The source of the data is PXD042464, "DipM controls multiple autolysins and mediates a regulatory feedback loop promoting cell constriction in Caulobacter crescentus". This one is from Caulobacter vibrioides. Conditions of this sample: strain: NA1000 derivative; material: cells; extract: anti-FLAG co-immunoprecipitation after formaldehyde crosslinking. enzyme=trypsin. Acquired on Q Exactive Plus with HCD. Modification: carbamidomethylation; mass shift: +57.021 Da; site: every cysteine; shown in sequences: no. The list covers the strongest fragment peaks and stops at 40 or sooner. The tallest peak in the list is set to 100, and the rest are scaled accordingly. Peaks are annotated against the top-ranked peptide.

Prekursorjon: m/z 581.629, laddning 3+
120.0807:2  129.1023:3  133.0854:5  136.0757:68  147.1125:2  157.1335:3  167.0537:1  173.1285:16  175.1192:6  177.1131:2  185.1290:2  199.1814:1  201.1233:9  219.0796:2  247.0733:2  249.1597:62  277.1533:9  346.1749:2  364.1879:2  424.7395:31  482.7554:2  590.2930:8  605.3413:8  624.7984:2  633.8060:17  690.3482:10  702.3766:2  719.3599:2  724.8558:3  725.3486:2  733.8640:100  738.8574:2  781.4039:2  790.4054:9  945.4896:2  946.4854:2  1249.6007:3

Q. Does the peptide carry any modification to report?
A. No modification to report.

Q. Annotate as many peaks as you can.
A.
175.1192 y1 +R
605.3413 y5
424.7395 y7 2+ +SR
590.2930 y10 2+ +SED
633.8060 y11 2+ +S
690.3482 y12 2+ +L
733.8640 y13 2+ +S
790.4054 y14 2+ +I
277.1533 b2 +YI
364.1879 b3 +S
945.4896 y8-H2O
624.7984 y11-H2O 2+
724.8558 y13-H2O 2+
725.3486 y13-NH3 2+
781.4039 y14-H2O 2+
346.1749 b3-H2O
249.1597 a2
173.1285 int. IS-CO
201.1233 int. IS
136.0757 imm(Y)
946.4854 y8-H2O isotope

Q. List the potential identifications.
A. YISLSSEDSRPLYGR, probability 0.99

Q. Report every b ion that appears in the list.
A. b2 and b3.

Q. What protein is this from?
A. 2-dehydro-3-deoxygluconokinase (CCNA_01110, A0A0H3C5K3), residues 194 to 208.

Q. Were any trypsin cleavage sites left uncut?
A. None.